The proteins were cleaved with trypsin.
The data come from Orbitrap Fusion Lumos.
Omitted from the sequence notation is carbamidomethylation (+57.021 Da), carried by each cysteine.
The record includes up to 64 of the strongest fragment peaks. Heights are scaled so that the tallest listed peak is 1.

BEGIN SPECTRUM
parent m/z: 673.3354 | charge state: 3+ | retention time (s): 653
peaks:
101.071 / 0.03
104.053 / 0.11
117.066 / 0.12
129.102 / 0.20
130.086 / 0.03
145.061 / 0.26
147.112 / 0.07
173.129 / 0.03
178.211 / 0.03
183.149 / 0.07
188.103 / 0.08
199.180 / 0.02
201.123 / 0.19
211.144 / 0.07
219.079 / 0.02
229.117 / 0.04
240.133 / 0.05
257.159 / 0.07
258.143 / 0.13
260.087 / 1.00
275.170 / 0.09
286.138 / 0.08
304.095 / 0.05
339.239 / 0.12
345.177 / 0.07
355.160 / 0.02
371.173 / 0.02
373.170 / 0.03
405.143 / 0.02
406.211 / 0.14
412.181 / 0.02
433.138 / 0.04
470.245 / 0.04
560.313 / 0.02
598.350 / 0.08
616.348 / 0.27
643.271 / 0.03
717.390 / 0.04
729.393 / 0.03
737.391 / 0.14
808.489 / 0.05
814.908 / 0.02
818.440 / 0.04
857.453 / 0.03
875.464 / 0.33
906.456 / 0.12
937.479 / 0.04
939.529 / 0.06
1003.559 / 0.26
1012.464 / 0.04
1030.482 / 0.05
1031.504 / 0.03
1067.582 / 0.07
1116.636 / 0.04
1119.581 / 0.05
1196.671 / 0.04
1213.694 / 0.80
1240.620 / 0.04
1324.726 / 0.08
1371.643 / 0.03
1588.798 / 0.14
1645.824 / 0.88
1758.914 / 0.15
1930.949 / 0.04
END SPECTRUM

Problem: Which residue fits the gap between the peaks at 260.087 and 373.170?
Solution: That is a gap of 113.083, so it matches leucine or isoleucine (L/I) (residue mass 113.084).

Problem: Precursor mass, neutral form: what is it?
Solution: 2016.984 Da [(m/z − 1.00728) × 3].

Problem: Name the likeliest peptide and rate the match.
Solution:
1. SGDLGDMEPLKGTTPLMQK (confident, 99%)

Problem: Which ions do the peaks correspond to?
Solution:
ion	m/z
imm Q	101.071
imm M	104.053
a2	117.066
y1-H2O	129.102
y1-NH3	130.086
b2	145.061
y1	147.112
int(PL-CO)	183.149
int(DL-CO)	201.123
int(PL)	211.144
int(DL)	229.117
y2-H2O	257.159
y2-NH3	258.143
b3	260.087
y2	275.170
int(GDL)	286.138
int(GDM)	304.095
int(PLK)	339.239
a4	345.177
b4-H2O	355.160
b4	373.170
y3	406.211
b5-H2O	412.181
int(GDME)	433.138
int(PLMQ)	470.245
y11-H2O 2+	598.350
y5	616.348
y6	717.390
y13 2+	737.391
y15-NH3 2+	814.908
y7	818.440
y8-H2O	857.453
y8	875.464
y17 2+	937.479
y9	1003.559
y10	1116.636
y11-NH3	1196.671
y11	1213.694
y12-H2O	1324.726
y14	1588.798
y15	1645.824
y16	1758.914
y18	1930.949

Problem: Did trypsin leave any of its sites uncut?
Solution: missed=1; after K11.

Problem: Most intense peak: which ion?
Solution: The peak at m/z 260.087 is the ion b3, which here means the first 3 residues (SGD), charge 1+.